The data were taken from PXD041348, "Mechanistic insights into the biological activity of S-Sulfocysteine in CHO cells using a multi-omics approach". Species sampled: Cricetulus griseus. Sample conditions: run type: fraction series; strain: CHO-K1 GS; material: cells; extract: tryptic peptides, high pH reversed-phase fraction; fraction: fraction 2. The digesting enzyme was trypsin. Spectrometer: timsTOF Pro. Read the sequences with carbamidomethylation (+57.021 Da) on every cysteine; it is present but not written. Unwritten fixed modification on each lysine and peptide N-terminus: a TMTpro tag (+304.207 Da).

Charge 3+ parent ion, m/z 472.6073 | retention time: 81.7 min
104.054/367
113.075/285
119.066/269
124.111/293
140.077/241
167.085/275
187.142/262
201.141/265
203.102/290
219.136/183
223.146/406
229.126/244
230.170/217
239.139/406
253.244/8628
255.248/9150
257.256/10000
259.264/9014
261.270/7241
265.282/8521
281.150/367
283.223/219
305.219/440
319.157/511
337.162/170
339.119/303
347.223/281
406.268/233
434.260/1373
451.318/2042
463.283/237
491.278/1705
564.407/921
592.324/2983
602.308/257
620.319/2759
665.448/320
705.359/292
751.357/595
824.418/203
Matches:
1. EGEMTLK (99%)
Mods: only the fixed ones | Calculated monoisotopic mass: 1414.7987 Da | Explained intensity: 19% | Bonds covered: 6 of 6 | From protein: Proteasome subunit alpha type (Psma4, G3H0C2) | Residues: 181-187 | Taxon: Cricetulus griseus | Neutral mass: 1414.800 Da | Stretches of unproven order: none
Ions assigned: 104.054: immonium M, 406.268: a1, 434.260: b1, 451.318: y1, 463.283: a2, 491.278: b2, 564.407: y2, 592.324: a3, 602.308: b3-H2O, 620.319: b3, 665.448: y3, 751.357: b4